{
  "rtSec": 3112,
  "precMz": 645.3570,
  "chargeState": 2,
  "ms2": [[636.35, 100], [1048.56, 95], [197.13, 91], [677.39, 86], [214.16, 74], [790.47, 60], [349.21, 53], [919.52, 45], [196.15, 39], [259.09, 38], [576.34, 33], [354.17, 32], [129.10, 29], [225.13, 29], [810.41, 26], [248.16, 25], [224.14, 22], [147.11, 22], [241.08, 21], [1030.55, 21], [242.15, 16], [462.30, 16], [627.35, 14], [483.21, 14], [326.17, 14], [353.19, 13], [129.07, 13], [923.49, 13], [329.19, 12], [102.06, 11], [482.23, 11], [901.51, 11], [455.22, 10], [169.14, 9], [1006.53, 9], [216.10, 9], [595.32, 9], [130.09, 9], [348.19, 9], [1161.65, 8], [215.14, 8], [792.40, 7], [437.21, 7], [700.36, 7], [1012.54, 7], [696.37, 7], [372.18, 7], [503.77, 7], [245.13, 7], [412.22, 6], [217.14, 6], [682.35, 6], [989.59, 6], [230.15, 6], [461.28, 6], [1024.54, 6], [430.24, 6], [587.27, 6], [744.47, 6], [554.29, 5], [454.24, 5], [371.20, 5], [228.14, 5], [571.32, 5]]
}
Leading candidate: QIEELTNITTK (prob. 99%)
Elemental formula: C55H96N14O21; Calculated monoisotopic mass: 1288.6874 Da; Matched intensity: 84%; Bonds covered: 10 of 10; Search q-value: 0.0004; Observed mass: 1288.699 Da; Order taken from the database: none
Peak annotations: {"y(1)": 147.11, "y(2)": 248.16, "y(3)": 349.21, "y(4)": 462.30, "y(5)": 576.34, "y(6)": 677.39, "y(7)": 790.47, "y(8)": 919.52, "y(9)": 1048.56, "y(10)": 1161.65, "b(2)": 242.15, "b(3)": 371.20, "y(1)-H2O": 129.10, "y(1)-NH3": 130.09, "y(2)-H2O": 230.15, "y(8)-H2O": 901.51, "y(9)-H2O": 1030.55, "b(2)-H2O": 224.14, "b(2)-NH3": 225.13, "b(3)-H2O": 353.19, "b(3)-NH3": 354.17, "b(4)-H2O": 482.23, "b(4)-NH3": 483.21, "b(5)-H2O": 595.32, "b(6)-H2O": 696.37, "b(7)-H2O": 810.41, "b(8)-H2O": 923.49, "b(9)-H2O": 1024.54, "a(2)": 214.16, "precursor-H2O^2": 636.35, "int LT-H2O": 197.13, "int LT": 215.14, "int TN": 216.10, "int NI": 228.14, "int EE-H2O": 241.08, "int EE": 259.09, "int LTN": 329.19, "int IEE": 372.18, "int TNIT": 430.24, "immonium E": 102.06}

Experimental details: Protein cleavage by trypsin. Spectra from Orbitrap Fusion Lumos, fragmentation method HCD.